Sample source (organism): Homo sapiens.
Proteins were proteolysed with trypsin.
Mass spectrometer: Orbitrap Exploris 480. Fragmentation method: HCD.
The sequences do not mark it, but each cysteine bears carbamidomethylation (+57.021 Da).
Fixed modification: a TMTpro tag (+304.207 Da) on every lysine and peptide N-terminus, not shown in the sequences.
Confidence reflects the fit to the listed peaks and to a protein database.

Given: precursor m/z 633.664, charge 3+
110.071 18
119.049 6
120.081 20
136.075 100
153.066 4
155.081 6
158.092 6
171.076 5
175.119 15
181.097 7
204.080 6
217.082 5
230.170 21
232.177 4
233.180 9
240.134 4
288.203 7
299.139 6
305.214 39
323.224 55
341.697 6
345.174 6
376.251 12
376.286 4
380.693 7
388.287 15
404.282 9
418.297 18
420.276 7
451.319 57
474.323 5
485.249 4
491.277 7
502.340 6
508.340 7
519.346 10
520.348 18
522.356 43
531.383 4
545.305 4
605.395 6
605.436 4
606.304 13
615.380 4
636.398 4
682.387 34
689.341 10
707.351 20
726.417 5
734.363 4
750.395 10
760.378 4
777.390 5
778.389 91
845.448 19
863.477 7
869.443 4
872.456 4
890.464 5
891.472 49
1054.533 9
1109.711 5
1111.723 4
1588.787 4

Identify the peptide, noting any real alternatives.
AEDTAVYYCAK
Chance of being right: 98%
Alternatives: n/a

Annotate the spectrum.
imm Y (136.08), y1 (451.32), b6 (891.47), y2 (522.36), whole tag (305.21), y3 (682.39), y4 (845.45), b1 (376.25), y9-NH3++ (689.34), b7 (1054.53), a6 (863.48), y3++ (341.70)

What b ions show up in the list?
b1, b6 and b7.

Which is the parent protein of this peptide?
Immunoglobulin heavy variable 3-30-5 (IGHV3-30-5, P0DP03), residues 107 to 117 (not unique: other genes encoding it, 1).